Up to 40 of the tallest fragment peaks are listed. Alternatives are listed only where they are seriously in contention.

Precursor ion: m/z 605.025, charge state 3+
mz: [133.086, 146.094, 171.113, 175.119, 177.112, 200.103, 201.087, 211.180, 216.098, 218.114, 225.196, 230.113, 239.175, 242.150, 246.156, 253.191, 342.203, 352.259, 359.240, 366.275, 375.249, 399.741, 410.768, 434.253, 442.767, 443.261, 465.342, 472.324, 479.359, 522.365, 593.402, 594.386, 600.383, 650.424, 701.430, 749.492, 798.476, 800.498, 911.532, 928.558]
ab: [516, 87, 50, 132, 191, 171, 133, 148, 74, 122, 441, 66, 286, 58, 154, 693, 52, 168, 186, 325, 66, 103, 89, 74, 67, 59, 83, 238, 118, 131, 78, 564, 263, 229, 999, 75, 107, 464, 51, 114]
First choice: [+26.0157]-ILILDFGSQVTQLIAR, very likely
PTMs: an acetaldehyde adduct on the N-terminus
Share of listed intensity explained: 64%
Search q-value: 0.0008
Species: Cupriavidus necator
Assignments: 175.119 (y1), 216.098 (internal SQ), 225.196 (a2), 230.113 (internal TQ), 242.150 (internal QL), 246.156 (y2), 253.191 (b2), 342.203 (internal ILD), 359.240 (y3), 366.275 (b3), 472.324 (y4), 479.359 (b4), 594.386 (b5), 600.383 (y5), 701.430 (y6), 798.476 (b7), 800.498 (y7), 911.532 (y8-17), 928.558 (y8)

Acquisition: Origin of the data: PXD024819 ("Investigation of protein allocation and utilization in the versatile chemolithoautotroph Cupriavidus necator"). This one is from Cupriavidus necator H16. Protease: trypsin. MS/MS on Q Exactive HF, fragmentation by HCD.